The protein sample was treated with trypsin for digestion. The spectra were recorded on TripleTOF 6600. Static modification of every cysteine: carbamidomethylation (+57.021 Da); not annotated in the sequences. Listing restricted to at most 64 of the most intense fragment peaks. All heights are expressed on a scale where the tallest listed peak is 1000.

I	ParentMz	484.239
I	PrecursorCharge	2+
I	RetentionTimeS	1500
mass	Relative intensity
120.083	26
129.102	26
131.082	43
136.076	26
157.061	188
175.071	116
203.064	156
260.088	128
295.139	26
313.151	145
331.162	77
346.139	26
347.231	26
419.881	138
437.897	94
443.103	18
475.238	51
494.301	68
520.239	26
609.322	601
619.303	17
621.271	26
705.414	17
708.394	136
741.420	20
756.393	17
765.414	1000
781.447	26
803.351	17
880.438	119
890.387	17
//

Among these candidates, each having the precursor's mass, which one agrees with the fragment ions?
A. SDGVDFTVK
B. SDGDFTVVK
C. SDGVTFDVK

It is A, SDGVDFTVK.

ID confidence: very high, 99%
Peak assignments: {"y3": 347.231, "y4": 494.301, "y5": 609.322, "y6": 708.394, "y7": 765.414, "y8": 880.438, "b2": 203.064, "b3": 260.088, "y1-H2O": 129.102, "b8-H2O": 803.351, "a2": 175.071, "p-H2O++": 475.238, "F immonium": 120.083}